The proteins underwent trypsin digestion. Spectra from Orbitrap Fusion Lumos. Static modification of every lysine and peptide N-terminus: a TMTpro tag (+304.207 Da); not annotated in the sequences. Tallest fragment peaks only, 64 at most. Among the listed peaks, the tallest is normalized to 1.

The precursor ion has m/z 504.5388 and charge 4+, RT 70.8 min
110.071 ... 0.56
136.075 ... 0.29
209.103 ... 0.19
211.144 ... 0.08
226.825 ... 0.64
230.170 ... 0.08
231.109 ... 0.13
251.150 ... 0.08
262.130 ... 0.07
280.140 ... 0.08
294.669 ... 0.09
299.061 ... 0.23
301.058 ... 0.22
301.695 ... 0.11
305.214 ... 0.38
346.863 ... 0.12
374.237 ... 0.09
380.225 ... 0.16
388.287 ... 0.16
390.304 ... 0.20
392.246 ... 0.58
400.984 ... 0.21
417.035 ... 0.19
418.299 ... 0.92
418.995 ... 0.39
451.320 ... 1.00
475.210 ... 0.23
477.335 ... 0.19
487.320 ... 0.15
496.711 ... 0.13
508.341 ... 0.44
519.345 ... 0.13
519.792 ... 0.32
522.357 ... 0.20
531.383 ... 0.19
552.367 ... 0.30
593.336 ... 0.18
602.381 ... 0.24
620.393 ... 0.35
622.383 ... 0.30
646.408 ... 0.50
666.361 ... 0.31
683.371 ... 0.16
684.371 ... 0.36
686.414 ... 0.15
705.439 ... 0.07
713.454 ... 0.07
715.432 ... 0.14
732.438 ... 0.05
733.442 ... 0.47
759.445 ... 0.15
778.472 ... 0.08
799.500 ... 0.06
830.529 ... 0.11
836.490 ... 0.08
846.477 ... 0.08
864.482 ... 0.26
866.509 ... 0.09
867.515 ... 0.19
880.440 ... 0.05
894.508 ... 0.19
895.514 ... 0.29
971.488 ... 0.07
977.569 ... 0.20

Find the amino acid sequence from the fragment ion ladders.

Precursor: m/z 504.5388; charge: 4+; neutral mass: 2014.126 Da.

From the C-terminus, the y series, with water plus one proton (19.018) as its origin:
y1 451.320: +432.302 = K(+304.21)
y2 508.341: +57.021 = G
y3 622.383: +114.042 = N
y4 759.445: +137.062 = H
Gap between the last y ion and the whole peptide (MH+): 1255.69 = a gap, left open

The b ions, taken from the N-terminus, build up from a proton (1.007):
b1 418.299: +417.292 = L/I with the terminal +304.21
b2 531.383: +113.084 = L/I
b3 646.408: +115.025 = D
b4 733.442: +87.034 = S
b5 864.482: +131.040 = M
b6 977.569: +113.087 = L/I

b 977.569 plus y 759.445 differs from the neutral mass plus two protons by 279.13 = a gap, left open

Putting the steps together: LLDSML{279.13}HNGK. This is not a full sequence. L stands for leucine or isoleucine, which have the same mass.

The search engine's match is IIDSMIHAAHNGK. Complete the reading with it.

- HAA: calculated 279.133, observed 279.13
The peptide's calculated mass is 2014.128 Da.

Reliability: 0.99
Labelled peaks: y1 451.320 | y2 508.341 | y3 622.383 | y4 759.445 | y4²⁺ 380.225 | y7²⁺ 519.792 | y7³⁺ 346.863 | b1 418.299 | b2 531.383 | b3 646.408 | b4 733.442 | b5 864.482 | b6 977.569 | b8²⁺ 593.336 | b4-H2O 715.432 | b5-H2O 846.477 | a1 390.304 | a5 836.490 | internal-HA 209.103 | internal-IH 251.150 | internal-HAA 280.140 | Imm-H 110.071 | cleaved tag 305.214